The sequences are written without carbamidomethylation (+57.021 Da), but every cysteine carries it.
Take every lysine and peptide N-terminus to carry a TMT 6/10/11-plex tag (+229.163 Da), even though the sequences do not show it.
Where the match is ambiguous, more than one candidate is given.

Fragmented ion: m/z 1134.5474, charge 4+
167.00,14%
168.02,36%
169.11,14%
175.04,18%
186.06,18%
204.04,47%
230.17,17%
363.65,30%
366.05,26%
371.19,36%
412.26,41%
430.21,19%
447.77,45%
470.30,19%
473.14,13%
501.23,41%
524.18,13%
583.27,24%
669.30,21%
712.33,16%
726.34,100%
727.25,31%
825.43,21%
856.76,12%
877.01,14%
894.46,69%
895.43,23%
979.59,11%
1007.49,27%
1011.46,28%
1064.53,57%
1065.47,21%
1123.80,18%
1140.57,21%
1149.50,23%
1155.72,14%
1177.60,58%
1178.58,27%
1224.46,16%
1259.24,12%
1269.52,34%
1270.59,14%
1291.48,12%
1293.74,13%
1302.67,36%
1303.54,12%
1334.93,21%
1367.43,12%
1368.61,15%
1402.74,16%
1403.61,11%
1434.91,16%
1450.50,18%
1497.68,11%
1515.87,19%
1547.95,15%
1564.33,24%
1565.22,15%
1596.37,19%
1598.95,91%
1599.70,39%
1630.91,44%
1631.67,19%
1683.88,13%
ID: AEAPAGPALGLPS[+79.9663]PEAESGVDRGEPEPM[+15.9949]EVEEGELEIVPVR
Posterior probability: 0.90
Lower-ranked matches: AEAPAGPALGLPSPEAES[+79.9663]GVDRGEPEPM[+15.9949]EVEEGELEIVPVR (0.05)
Modified residues: phosphorylation on S13 and oxidation on M28
Molecular formula: C189[13C]4H310N48[15N]O72PS
Intensity explained: 62%
Precursor neutral mass: 4534.160 Da
Order not shown by the fragments: A1-E2, P4-A5, P7-A8, P12-S13, P14-E15, A16-E17, G19-D21, R22-M28, G33-E34, P39-V40
Peak labels under the best match: 175.04 y1, 186.06 y3++, 363.65 b6++, 371.19 y3, 412.26 b2-H2O or b7++, 430.21 b2, 447.77 b8++, 470.30 y4, 473.14 a3, 501.23 b3, 583.27 y5, 669.30 b5, 712.33 y6, 726.34 b6, 727.25 b6 13C, 825.43 y7, 894.46 b8, 895.43 b8 13C, 1007.49 b9, 1011.46 y9, 1064.53 b10, 1065.47 b10 13C, 1140.57 y10, 1155.72 y20++, 1177.60 b11, 1178.58 b11 13C, 1269.52 y11, 1270.59 y11 13C, 1291.48 y23++, 1334.93 y24++, 1368.61 y12, 1434.91 y26++, 1497.68 y13, 1547.95 y28++, 1630.91 y30-H3PO4++ or y29++

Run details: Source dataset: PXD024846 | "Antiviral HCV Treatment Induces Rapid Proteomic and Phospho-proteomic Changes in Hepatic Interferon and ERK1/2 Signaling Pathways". Sample organism: Homo sapiens. Sample details: material: liver biopsy; clinical group: chronic hepatitis C virus infection; treatment: before and after direct-acting antiviral therapy mixed in TMT plex. Acquisition instrument: Orbitrap Fusion. Expect fragment mass errors of up to 0.5 m/z.